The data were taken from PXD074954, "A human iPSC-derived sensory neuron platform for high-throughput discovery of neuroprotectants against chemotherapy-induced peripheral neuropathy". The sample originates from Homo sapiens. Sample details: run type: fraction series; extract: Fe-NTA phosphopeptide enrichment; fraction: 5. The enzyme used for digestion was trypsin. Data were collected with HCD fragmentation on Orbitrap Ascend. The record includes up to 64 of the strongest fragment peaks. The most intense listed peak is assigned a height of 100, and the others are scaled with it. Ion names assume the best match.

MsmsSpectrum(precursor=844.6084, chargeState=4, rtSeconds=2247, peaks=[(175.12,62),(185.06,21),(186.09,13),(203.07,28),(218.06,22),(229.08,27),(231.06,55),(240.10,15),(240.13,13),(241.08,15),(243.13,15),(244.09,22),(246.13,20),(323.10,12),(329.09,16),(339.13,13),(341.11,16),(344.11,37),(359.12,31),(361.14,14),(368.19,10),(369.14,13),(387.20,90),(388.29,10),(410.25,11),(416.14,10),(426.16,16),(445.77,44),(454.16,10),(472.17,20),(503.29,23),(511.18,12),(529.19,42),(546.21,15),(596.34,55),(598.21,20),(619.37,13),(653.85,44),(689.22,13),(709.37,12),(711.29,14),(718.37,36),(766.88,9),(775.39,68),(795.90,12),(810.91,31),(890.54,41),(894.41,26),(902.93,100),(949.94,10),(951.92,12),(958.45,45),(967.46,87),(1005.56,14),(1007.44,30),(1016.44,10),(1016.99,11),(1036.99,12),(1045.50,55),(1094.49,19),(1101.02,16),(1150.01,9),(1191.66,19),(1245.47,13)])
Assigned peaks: 902.93 is y14-H3PO4++, 387.20 is y3, 967.46 is y15-H3PO4++, 775.39 is y11++, 175.12 is y1, 596.34 is y8++, 231.06 is DD internal, 1045.50 is y17-H3PO4++, 445.77 is y5++, 653.85 is y9++, 529.19 is b5, 890.54 is y5, 344.11 is b3, 718.37 is y10++, 359.12 is DDQ internal, 810.91 is y12++, 1007.44 is y15-H2O++, 203.07 is DS internal, 229.08 is b2, 894.41 is y13++, 503.29 is y6++, 244.09 is DQ internal, 218.06 is GC[+57.0215] internal, 185.06 is DS-H2O internal, 472.17 is b4, 1191.66 is y8, 1094.49 is y17++, 243.13 is IE internal, 1005.56 is y6, 186.09 is QG internal, 1245.47 is b11, 689.22 is b6, 619.37 is DAK[+304.2071] internal, 511.18 is b5-H2O, 951.92 is y14++, 709.37 is y10-H2O++, 1016.99 is y16-H3PO4++, 410.25 is y4++, 1016.44 is y15++, 454.16 is b4-H2O, 416.14 is DDQG internal, 766.88 is y11-NH3++, 1150.01 is y18-NH3++
Candidate: [+42.0106]-ADDQGC[+57.0215]IEEQGVEDS[+79.9663]ANEDSVDAK[+304.2071]PDR (99%)
Modifications: acetylation on the N-terminus, carbamidomethylation on C6, phosphorylation on S15 and a TMTpro tag on K24
Elemental formula: C125[13C]7H209N36[15N]2O61PS
Theoretical neutral mass: 3374.4054 Da
Protein: Caspase-7 (CASP7, P55210)
Protein positions: 2-28
Order not fixed by the main ion series: A1-D2, I7-Q10, S20-V21, P25-D26